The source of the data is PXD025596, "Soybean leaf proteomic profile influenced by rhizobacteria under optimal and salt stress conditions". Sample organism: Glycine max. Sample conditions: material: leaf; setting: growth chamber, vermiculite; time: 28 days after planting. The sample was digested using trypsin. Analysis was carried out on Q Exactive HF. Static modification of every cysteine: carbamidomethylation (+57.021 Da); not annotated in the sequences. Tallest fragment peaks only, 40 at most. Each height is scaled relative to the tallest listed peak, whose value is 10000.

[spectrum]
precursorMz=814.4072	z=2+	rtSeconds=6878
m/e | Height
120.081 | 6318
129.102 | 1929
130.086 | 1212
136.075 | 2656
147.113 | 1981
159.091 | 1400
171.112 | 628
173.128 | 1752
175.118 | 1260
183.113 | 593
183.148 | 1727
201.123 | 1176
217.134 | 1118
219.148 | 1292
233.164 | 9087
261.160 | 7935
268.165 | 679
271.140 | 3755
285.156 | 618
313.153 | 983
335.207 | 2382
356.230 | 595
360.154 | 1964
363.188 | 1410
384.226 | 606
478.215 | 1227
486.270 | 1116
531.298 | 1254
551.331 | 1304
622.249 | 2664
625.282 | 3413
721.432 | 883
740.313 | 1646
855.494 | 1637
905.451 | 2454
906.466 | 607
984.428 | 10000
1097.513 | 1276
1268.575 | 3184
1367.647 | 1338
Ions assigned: 984.428: y_8; 233.164: a_2; 261.160: b_2; 120.081: imm. F; 271.140: internal-VGN; 625.282: y_5; 1268.575: y_11; 622.249: internal-PFDFD; 147.113: y_1; 360.154: internal-PFD; 129.102: y_1-18; 740.313: y_6; 363.188: y_3; 1367.647: y_12; 1097.513: y_9; 531.298: b_5; 478.215: y_4; 130.086: y_1-17; 285.156: internal-GNL; 384.226: internal-VGNL
Peptide candidates:
- IFVGNLPFDFDSEK	high, 99%
PTMs: none; Calculated monoisotopic mass: 1626.7930 Da; Precursor mass error: +4.2 ppm; Observed mass: 1626.800 Da; Residues the ladder does not order: I1-F2, G4-N5, P7-F8, S12-E13